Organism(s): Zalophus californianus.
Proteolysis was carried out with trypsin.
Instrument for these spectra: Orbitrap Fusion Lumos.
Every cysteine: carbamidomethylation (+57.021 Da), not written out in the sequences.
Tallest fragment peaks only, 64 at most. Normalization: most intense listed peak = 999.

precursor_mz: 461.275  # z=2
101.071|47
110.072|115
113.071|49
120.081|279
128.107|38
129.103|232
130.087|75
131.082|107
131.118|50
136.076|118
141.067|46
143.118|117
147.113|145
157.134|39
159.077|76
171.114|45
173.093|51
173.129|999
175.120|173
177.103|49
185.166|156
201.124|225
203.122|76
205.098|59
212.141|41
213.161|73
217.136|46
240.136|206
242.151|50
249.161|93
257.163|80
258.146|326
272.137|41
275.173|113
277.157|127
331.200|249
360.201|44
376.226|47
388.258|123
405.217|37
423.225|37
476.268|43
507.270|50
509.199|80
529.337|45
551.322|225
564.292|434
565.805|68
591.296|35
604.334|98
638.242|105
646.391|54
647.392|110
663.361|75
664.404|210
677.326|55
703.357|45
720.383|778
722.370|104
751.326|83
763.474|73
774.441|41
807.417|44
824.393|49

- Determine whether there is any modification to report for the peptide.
  Negative.

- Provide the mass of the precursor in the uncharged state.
  From (m/z − 1.00728) × 2 we get 920.535 Da.

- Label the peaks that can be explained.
  101.071 [immonium Q] | 129.103 [y1-H2O+] | 130.087 [y1-NH3+] | 131.082 [a2+] | 136.076 [immonium Y] | 141.067 [b2-H2O+] | 147.113 [y1+] | 159.077 [b2+] | 240.136 [b3-H2O+] | 257.163 [y2-H2O+] | 258.146 [b3+] | 275.173 [y2+] | 376.226 [internal-VLY] | 388.258 [y3+] | 405.217 [internal-YLQ] | 551.322 [y4+] | 664.404 [y5+] | 763.474 [y6+]

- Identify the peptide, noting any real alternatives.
  1) GTVLYLQK 99%
Likely co-fragmented peptide: SIGVGFANR [z=2] - 175.120 [y1+] | 201.124 [b2+] | 360.201 [y3+] | 507.270 [y4+] | 564.292 [y5+] | 663.361 [y6+] | 720.383 [y7+]